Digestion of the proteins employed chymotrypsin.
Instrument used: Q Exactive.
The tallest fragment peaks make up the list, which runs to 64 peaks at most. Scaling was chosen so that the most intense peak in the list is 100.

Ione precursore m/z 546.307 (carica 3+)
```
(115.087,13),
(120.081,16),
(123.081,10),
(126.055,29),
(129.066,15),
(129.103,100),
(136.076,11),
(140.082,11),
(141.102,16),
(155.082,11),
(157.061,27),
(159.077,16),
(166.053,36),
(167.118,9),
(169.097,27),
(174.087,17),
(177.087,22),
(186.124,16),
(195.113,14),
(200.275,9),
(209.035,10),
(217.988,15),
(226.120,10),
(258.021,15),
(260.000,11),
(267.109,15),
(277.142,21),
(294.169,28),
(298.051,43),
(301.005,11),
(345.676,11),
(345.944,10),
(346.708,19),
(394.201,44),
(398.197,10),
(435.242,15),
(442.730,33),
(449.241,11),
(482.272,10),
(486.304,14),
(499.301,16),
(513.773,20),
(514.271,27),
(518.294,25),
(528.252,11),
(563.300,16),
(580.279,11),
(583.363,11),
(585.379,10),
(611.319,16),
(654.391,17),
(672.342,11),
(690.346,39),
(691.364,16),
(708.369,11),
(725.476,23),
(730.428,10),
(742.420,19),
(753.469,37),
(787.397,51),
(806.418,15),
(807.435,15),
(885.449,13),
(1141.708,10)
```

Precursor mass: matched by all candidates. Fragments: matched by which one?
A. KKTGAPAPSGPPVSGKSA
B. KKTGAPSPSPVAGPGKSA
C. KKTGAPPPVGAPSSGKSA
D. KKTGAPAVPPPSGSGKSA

D fits best. b and y ions matched: 7 for A, 4 for B, 5 for C and 12 for D.

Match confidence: very strong, 99%
Peak labels: y2 177.087; y5 449.241; y8 690.346; y8^2+ 345.676; y9 787.397; y9^2+ 394.201; y10^2+ 442.730; b2^2+ 129.103; b5 486.304; b6 583.363; b7 654.391; b8 753.469; y2-H2O 159.077; y8-H2O 672.342; internal GAP 226.120